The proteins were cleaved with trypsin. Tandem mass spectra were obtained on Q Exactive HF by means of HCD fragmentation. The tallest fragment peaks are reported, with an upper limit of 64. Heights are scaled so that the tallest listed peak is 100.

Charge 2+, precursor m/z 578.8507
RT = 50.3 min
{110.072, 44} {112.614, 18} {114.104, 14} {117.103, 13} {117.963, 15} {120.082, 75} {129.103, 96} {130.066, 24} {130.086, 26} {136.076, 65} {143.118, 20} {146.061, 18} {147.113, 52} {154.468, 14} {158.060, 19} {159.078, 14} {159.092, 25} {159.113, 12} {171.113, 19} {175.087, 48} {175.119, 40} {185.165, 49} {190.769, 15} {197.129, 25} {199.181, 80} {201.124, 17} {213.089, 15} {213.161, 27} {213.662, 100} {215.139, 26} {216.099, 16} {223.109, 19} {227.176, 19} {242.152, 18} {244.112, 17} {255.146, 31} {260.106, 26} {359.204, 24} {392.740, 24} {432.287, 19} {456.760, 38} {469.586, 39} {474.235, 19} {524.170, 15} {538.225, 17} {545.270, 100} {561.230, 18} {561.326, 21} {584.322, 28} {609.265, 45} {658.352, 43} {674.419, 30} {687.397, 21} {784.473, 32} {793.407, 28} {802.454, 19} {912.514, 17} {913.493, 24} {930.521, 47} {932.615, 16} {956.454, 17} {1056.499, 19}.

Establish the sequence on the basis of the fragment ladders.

With m/z 578.8507 and charge 2+, the precursor has a neutral mass of 1155.687 Da.

Reading from the C-terminal end, the y series starts at water plus a proton (19.018):
y1 147.113: +128.095 = K
y ion 432.287: +285.174 = a gap that this step does not resolve
y ion 561.326: +129.039 = E
y ion 674.419: +113.093 = L/I
y ion 930.521: +256.102 = maybe Q + Q
Taking the last y ion from MH+ leaves 226.17 = maybe L/I + L/I

These steps get as far as <226.17><256.102>LE<285.174>K, leaving the gaps open. Read L as L or I.

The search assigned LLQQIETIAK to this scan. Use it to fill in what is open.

226.17: LL, 226.168 by calculation
256.102: QQ, 256.117 by calculation
285.174: TIA, 285.169 by calculation
Peptide mass: 1155.686 Da (calculated).

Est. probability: 0.99
Peak assignments:
129.103	y1-H2O
199.181	a2
147.113	y1
930.521	y8
456.760	y8-H2O++
674.419	y6
130.086	y1-NH3
913.493	y8-NH3
561.326	y5
227.176	b2
432.287	y4
802.454	y7
912.514	y8-H2O
201.124	y2-NH3